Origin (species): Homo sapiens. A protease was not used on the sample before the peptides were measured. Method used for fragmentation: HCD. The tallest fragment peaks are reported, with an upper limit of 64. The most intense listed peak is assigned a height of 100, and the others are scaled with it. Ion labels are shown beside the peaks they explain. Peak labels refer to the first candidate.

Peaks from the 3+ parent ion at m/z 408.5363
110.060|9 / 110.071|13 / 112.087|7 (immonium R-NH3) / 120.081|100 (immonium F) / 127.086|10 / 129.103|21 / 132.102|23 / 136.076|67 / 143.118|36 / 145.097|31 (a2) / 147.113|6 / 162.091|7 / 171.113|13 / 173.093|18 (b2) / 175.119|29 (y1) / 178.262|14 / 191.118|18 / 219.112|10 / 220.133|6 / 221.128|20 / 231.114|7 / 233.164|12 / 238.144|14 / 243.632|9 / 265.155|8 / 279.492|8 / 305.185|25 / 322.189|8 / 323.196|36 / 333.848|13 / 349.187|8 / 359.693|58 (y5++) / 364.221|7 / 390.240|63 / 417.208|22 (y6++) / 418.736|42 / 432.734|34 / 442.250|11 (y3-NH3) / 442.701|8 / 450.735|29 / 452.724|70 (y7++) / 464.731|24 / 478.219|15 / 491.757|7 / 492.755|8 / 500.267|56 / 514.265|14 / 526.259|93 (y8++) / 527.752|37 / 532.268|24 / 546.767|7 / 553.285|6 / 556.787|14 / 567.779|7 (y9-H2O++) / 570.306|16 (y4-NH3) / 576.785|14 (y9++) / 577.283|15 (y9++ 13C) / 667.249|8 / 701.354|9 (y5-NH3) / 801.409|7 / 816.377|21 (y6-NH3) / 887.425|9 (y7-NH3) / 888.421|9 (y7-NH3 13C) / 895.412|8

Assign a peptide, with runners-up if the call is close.
ATFADMQQRR (confidence 0.99)

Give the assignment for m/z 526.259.
The signal at m/z 526.259 corresponds to y8++, namely the last 8 residues (FADMQQRR), charge 2+.

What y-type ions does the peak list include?
y1, y5, y6, y7, y8 and y9.

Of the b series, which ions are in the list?
b2.